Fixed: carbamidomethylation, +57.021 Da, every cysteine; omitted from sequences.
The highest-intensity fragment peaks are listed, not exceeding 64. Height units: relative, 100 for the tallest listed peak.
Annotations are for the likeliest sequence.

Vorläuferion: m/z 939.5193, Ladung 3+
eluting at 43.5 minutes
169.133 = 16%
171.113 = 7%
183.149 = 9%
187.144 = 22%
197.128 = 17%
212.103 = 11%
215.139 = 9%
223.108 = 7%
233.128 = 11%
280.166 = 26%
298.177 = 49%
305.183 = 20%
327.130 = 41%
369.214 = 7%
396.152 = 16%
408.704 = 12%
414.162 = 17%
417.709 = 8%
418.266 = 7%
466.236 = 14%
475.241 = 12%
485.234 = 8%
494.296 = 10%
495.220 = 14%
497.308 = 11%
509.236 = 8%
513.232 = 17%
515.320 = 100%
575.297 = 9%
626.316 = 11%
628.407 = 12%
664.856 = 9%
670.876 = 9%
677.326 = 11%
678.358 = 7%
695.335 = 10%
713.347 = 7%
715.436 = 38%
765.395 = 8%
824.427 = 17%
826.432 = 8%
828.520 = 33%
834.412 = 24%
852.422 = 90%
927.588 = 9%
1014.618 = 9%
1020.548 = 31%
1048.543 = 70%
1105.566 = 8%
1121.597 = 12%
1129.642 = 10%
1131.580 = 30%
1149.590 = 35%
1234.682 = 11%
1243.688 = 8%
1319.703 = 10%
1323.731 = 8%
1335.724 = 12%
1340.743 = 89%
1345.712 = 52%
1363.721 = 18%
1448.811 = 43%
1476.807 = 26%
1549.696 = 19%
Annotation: 169.13 -> internal-PV-CO, 171.11 -> internal-IG, 187.14 -> internal-TI-CO, 197.13 -> internal-PV, 212.10 -> internal-PN, 215.14 -> internal-TI, 280.17 -> internal-PVT-H2O, 298.18 -> internal-PVT, 305.18 -> y3+, 327.13 -> internal-PND, 369.21 -> internal-PIGT, 414.16 -> internal-PNDS, 417.71 -> b8-H2O++, 418.27 -> y4+, 466.24 -> b9-H2O++, 475.24 -> b9++, 497.31 -> y5-H2O+, 513.23 -> internal-PNDSV, 515.32 -> y5+, 575.30 -> b11++, 626.32 -> internal-PNDSVI, 628.41 -> y6+, 670.88 -> y13++, 678.36 -> b6+, 715.44 -> y7+, 765.40 -> b7+, 824.43 -> a8+, 828.52 -> y8+, 834.41 -> b8-H2O+, 852.42 -> b8+, 927.59 -> y9+, 1014.62 -> y10+, 1020.55 -> a10+, 1048.54 -> b10+, 1121.60 -> a11+, 1129.64 -> y11+, 1131.58 -> b11-H2O+, 1149.59 -> b11+, 1243.69 -> y12+, 1335.72 -> b26++, 1340.74 -> y13+, 1345.71 -> b13-H2O+, 1363.72 -> b13+, 1448.81 -> a14+, 1476.81 -> b14+
Sequence: RTVFSSSSPVTITIPNDSVISLPIGTK - 0.99
PTMs: none | Elemental formula: C125H210N32O41 | Precursor mass error: +1.0 ppm | Intensity explained: 85% | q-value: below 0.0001 | Source protein: Uncharacterized protein (Fjoh_2052, A5FI92) | Location: 136-162 | Neutral mass: 2815.536 Da | Residues whose order the peaks leave open: R1-S6, I12-T13, G25-T26

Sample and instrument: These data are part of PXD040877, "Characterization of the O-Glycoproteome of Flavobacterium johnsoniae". The sample originates from Flavobacterium johnsoniae UW101. Recorded for this sample: strain: UW101; extract: SDS-PAGE gel bands, trypsin digest. Proteolysis was carried out with trypsin. Spectra from Orbitrap Fusion Lumos.